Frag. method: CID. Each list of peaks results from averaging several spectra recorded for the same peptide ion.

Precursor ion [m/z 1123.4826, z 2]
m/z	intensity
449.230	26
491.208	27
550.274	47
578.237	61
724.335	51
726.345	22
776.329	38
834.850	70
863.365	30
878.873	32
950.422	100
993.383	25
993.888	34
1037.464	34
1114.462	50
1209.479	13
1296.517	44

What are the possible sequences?
LFDDSPTSSGDSSPESSTNSTK [almost certain, 99%]

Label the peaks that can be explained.
y4 at 449.230 | b4 at 491.208 | y5 at 550.274 | b5 at 578.237 | y7 at 724.335 | b7 at 776.329 | y17(2+) at 834.850 | b8 at 863.365 | y20(2+) at 993.383 | y20(2+) 13C at 993.888 | y10 at 1037.464 | prec-H2O(2+) at 1114.462 | b12 at 1209.479 | b13 at 1296.517

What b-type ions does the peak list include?
b4, b5, b7, b8, b12 and b13.

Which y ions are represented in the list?
y4, y5, y7, y10, y17 and y20.